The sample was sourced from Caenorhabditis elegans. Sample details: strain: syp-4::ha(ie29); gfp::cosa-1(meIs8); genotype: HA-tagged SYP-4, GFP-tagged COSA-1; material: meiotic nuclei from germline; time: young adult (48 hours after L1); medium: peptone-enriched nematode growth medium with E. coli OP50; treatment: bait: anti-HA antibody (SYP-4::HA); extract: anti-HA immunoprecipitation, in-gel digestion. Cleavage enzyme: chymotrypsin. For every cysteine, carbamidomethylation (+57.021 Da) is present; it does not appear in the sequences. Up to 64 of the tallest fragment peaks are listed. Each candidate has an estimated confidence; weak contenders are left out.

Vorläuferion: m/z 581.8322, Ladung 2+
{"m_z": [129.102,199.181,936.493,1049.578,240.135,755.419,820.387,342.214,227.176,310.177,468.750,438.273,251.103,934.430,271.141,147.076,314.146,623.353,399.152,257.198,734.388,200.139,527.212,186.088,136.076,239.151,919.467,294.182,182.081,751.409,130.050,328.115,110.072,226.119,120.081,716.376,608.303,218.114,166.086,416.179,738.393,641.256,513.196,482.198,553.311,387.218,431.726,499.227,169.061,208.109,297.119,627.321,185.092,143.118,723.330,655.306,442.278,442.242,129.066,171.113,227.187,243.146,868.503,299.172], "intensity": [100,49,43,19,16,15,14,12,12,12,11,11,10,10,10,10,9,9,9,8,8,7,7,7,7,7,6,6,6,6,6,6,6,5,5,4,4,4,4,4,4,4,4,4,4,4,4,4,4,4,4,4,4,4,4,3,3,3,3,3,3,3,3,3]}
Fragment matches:
m/z 182.081: y1+
m/z 310.177: y2+
m/z 438.273: y3+
m/z 623.353: y5+
m/z 751.409: y6+
m/z 936.493: y8+
m/z 468.750: y8++
m/z 1049.578: y9+
m/z 227.176: b2+
m/z 734.388: y6-NH3+
m/z 431.726: y7-NH3++
m/z 919.467: y8-NH3+
m/z 199.181: a2+
m/z 299.172: LGQ internal
m/z 314.146: GQQ internal
m/z 442.242: QGQK internal
m/z 442.278: GQKK internal
m/z 136.076: immonium Y
Best match: LLGQQGQKKY [confident]
Molecular formula: C52H87N15O15; Calculated mass: 1161.6506 Da; Share of listed intensity explained: 38%; Bond coverage: 7 of 9; Residues the ladder does not order: G3-Q4, G6-Q7